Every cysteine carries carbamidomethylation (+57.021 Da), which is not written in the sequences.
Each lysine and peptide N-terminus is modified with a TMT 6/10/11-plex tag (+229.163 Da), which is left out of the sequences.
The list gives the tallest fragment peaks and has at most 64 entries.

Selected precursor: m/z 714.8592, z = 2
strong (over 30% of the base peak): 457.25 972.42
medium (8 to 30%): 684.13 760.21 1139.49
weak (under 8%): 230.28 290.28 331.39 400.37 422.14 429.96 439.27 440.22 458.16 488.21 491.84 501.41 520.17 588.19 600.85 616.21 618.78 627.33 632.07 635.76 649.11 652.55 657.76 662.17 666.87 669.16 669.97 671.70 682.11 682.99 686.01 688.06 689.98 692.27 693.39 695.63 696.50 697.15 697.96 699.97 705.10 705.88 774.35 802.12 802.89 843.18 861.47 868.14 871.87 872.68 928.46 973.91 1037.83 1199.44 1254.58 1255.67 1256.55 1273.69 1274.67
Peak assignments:
y4 457.25
y6 669.16
y8 928.46
b3 501.41
b5 760.21
b7 972.42
b10 1254.58
y4-H2O 439.27
y4-NH3 440.22
p-H2O++ 705.88
y4 iso1 458.16
b10 iso1 1255.67
Best candidate: EAAMQPDPQGR
Probability: 0.99
Modifications: only the fixed ones; Elemental formula: C56[13C]4H98N17[15N]O20S; Theoretical neutral mass: 1427.7030 Da; Mass error: +0.6 ppm; Source protein: Dynein heavy chain, cytoplasmic (PAPYR_1884, A0ABQ8UVI2); Organism: Paratrimastix pyriformis; Precursor neutral mass: 1427.704 Da; Order taken from the database: E1-A3, M4-Q5, P6-D7, P8-G10

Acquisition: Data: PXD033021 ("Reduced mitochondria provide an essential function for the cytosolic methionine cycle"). The sample was prepared from Paratrimastix pyriformis. The sample: material: cells; tmt channels: differential centrifugation subcellular fractions (LOPIT). Proteins were cut into peptides with trypsin. Mass spectrometer: Orbitrap Fusion. Fragmentation method: CID. Low-resolution MS/MS; allow 0.5 m/z on fragment masses.